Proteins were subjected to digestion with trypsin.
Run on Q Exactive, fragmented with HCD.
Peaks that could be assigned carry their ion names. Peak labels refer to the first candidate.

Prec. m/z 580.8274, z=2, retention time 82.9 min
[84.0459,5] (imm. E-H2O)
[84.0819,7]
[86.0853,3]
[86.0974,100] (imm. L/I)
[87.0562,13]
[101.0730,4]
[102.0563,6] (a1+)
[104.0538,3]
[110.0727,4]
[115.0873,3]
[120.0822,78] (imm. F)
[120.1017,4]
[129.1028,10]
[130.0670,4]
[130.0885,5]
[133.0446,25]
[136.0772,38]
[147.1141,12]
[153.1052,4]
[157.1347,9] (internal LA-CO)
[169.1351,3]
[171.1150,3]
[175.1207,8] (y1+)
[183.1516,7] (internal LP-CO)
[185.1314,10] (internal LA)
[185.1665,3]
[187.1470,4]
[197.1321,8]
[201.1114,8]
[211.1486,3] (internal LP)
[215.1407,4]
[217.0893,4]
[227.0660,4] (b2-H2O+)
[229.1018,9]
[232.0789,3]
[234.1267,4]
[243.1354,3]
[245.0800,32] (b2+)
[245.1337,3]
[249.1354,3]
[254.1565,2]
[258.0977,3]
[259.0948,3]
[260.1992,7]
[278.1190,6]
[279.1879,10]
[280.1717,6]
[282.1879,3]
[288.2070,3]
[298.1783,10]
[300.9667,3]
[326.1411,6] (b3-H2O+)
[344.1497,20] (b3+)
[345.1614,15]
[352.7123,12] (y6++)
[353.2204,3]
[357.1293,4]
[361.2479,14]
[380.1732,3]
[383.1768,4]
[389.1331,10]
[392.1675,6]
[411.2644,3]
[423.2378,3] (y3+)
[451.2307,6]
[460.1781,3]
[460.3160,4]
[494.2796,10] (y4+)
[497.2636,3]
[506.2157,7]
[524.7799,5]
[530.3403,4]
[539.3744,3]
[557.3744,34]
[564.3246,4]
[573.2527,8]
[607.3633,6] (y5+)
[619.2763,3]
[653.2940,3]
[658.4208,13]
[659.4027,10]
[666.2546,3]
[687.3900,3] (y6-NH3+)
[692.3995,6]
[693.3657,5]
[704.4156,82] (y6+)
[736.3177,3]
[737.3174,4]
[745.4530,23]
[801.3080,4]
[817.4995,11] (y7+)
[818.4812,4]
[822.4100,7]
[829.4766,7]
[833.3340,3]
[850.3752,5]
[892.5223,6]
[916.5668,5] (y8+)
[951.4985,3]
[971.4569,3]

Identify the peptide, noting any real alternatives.
EDVLPLAFTR
Reliability: near certain

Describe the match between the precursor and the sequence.
The error is +14.2 ppm relative to the theoretical m/z of 580.8191.